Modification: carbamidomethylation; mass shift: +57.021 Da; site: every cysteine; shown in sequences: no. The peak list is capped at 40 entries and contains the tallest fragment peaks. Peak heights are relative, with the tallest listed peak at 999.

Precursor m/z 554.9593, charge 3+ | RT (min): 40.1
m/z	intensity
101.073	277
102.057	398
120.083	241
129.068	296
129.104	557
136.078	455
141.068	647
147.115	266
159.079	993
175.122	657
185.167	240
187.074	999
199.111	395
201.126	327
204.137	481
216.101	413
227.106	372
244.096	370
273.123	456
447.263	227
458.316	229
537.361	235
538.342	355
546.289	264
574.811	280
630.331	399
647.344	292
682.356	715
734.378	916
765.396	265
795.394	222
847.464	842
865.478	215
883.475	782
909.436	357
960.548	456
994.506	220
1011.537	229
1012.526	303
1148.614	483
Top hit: GEISQGMILSAEKDGK (0.99)
PTMs: none; Calculated monoisotopic mass: 1661.8294 Da; Matched intensity: 57%; Organism: Carnobacterium divergens; Precursor neutral mass: 1661.856 Da; Residues whose order the peaks leave open: G1-E2, S4-Q5, G6-M7, A11-E12, K13-D14
Annotated peaks: b2 (187.074); a2 (159.079); y7 (734.378); y8 (847.464); y13^2+ (682.356); y1-H2O (129.104); y11 (1148.614); y2 (204.137); int SQG (273.123); y9 (960.548); int SQ (216.101); y12-NH3^2+ (630.331); imm E (102.057); int IS (201.126); y6 (647.344); y11^2+ (574.811); imm Q (101.073); y1 (147.115); y4 (447.263)

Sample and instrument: Proteolytic enzyme: trypsin. Spectra were acquired by HCD fragmentation; the instrument was Q Exactive HF-X.